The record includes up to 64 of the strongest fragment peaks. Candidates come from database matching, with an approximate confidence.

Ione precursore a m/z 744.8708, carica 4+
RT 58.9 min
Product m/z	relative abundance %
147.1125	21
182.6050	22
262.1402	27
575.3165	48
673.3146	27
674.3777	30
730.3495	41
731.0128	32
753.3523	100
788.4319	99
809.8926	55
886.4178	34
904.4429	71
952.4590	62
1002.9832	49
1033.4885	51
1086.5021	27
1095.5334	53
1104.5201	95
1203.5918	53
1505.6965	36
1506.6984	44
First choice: KTFPTVNPSTGEVIC[Propionamide]QVAEGNKEDVDK
P(correct): 75%
Alternatives: anything else (confidence 25%)
Annotated peaks: {"147.11": "y1", "262.14": "y2", "575.32": "b5", "674.38": "b6", "730.35": "y20^3", "753.35": "y13^2", "788.43": "b7", "809.89": "y14^2", "886.42": "y8-H2O", "904.44": "y8", "952.46": "y17^2", "1002.98": "y18^2", "1033.49": "y9", "1086.50": "y10-H2O", "1104.52": "y10", "1203.59": "y11", "1505.70": "y13", "1506.70": "y13+i"}

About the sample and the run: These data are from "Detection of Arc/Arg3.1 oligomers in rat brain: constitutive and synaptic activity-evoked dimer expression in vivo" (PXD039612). The analysed material came from Rattus norvegicus. Protease: trypsin. Mass spectrometer: Orbitrap Exploris 480. Fragmentation method: HCD.